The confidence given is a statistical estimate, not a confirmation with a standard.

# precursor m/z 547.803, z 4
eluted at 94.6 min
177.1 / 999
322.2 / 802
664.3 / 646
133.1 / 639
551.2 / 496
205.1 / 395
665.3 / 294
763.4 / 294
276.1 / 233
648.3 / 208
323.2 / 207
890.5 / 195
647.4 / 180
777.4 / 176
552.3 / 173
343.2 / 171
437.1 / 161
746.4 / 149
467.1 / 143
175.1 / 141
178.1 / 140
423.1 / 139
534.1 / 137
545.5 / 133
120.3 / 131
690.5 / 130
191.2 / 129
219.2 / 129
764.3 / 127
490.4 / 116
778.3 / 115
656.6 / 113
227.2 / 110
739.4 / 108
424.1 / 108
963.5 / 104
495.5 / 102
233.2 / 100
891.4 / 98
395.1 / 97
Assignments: y1 +R 175.1, y2 +F 322.2, y3 +D 437.1, y3++ 219.2, y4 +N 551.2, y5 +L 664.3, y6 +V 763.4, y8 +SI 963.5, b2 +GF 205.1, b3 +A 276.1, b4 +F 423.1, a2 177.1, a4 395.1, b12-NH3++ or b12-H2O++ 648.3, y4 13C 552.3, y5 13C 665.3, y6 13C 764.3
Ranked matches:
* GFAFIPHKDIVSIVLNDFR | 0.99
Elemental formula: C104H158N26O26
Measured neutral mass: 2187.183 Da
Order not shown by the fragments: G1-F2, I5-V11, S12-I13

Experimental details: Organism(s): Xenopus laevis. The digesting enzyme was trypsin. Fragmentation by HCD; spectra measured on Orbitrap Fusion. Fragment tolerance: 0.5 m/z.